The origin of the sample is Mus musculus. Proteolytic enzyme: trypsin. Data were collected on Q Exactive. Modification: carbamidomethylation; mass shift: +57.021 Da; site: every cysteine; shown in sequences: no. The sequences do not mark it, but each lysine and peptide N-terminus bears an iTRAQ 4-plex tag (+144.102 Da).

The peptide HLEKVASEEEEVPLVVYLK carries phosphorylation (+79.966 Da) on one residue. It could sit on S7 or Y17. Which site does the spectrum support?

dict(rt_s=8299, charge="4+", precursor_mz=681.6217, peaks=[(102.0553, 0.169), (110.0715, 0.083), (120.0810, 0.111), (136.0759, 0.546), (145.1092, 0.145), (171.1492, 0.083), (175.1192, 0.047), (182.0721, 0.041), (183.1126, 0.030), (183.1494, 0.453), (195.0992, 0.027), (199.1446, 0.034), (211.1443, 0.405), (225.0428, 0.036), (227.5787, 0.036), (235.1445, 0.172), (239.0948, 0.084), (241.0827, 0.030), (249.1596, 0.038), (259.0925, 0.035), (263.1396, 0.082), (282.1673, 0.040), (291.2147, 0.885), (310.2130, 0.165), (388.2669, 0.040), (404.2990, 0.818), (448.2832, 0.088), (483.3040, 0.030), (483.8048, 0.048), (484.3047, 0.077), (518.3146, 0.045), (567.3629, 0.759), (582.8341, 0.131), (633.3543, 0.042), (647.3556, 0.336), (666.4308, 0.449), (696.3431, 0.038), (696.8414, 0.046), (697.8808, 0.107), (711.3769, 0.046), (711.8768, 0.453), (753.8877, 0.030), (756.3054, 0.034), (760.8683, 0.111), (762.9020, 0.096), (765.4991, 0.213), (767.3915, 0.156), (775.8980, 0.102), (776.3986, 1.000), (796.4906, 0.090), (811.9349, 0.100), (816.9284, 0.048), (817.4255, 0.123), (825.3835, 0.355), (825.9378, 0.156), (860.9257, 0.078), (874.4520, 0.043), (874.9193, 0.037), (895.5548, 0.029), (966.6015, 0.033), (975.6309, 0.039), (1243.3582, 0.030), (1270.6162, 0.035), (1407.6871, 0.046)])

The modification is located at S7, i.e. HLEKVAS(ph)EEEEVPLVVYLK. With the modification on S7 there is a fit to y3 at 567.3629, y4 at 666.4308 and b11++ at 825.3835; with it on Y17 there is not.

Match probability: 99%
Identified fragments: 102.0553: Imm-E; 110.0715: Imm-H; 136.0759: Imm-Y; 145.1092: cleaved tag; 171.1492: int. VV-CO; 183.1494: int. PL-CO; 199.1446: int. VV; 211.1443: int. PL; 235.1445: int. VY-CO; 241.0827: int. EE-H2O; 259.0925: int. EE; 263.1396: int. VY; 282.1673: b1; 291.2147: y1; 310.2130: int. VPL; 404.2990: y2; 448.2832: b5++; 483.8048: b6++; 518.3146: b7-H3PO4++; 567.3629: y3; 582.8341: b8-H3PO4++; 647.3556: b9-H3PO4++; 666.4308: y4; 696.3431: b9++; 696.8414: b9++ isotope; 711.8768: b10-H3PO4++; 760.8683: b10++; 765.4991: y5; 776.3986: b11-H3PO4++; 796.4906: b4; 825.3835: b11++; 825.9378: b12-H3PO4++; 874.4520: b13-H3PO4++; 874.9193: b12++; 895.5548: b5; 966.6015: b6; 975.6309: y7